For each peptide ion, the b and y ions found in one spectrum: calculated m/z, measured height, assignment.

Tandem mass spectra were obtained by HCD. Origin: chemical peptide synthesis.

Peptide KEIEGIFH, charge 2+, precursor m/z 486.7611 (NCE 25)
156.077	999	y1
258.145	60	b2
303.145	470	y2
371.229	130	b3
416.229	40	y3
473.251	280	y4
500.271	100	b4
602.293	340	y5
670.377	200	b6
715.377	779	y6
817.445	629	b7
844.420	899	y7

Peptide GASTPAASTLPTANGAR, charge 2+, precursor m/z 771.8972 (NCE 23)
129.066	10	b2
175.119	10	y1
216.098	10	b3
303.178	30	y3
317.146	90	b4
414.198	20	b5
417.220	30	y4
485.235	40	b6
488.258	10	y5
556.273	100	b7
589.305	10	y6
613.828	999	y13(2+)
643.305	50	b8
664.352	120	y14(2+)
686.358	659	y7
707.868	30	y15(2+)
744.352	40	b9
799.442	150	y8
857.436	130	b10
900.490	150	y9
987.522	300	y10
1058.559	110	y11
1129.596	40	y12
1226.649	430	y13

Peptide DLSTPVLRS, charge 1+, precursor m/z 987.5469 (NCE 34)
229.118	120	b2
262.151	70	y2
571.356	160	y5
613.319	40	b6
672.404	50	y6
726.403	40	b7
759.436	60	y7
872.520	999	y8
882.504	190	b8

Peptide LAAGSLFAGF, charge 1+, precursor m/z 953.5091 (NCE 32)
166.086	272	y1
185.128	389	b2
223.108	350	y2
256.166	234	b3
294.145	272	y3
313.187	350	b4
400.219	999	b5
441.213	298	y4
513.303	454	b6
660.372	415	b7

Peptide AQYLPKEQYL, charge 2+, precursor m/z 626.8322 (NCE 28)
132.102	40	y1
200.103	999	b2
295.165	240	y2
363.166	370	b3
476.250	60	b4
479.753	100	b8(2+)
527.284	70	y8(2+)
777.414	689	y6
830.441	40	b7
890.498	160	y7
958.499	420	b8
1053.562	430	y8
1121.563	50	b9

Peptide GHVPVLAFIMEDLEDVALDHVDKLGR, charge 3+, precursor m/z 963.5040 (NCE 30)
175.119	20	y1
195.088	999	b2
232.140	50	y2
294.156	879	b3
345.224	30	y3
412.741	30	y7(2+)
473.319	100	y4
490.277	20	b5
588.346	60	y5
603.361	30	b6
669.362	20	y12(2+)
674.398	30	b7
687.415	20	y6
790.426	20	y14(2+)
821.467	30	b8
824.474	150	y7
912.460	20	y16(2+)
939.501	60	y8
977.981	30	y17(2+)
1034.523	30	y18(2+)
1052.585	50	y9
1108.057	30	y19(2+)
1123.622	70	y10
1143.575	40	y20(2+)
1200.117	20	y21(2+)
1222.690	50	y11
1298.178	170	y23(2+)
1337.717	30	y12
1347.712	20	y24(2+)
1466.760	20	y13
1579.844	20	y14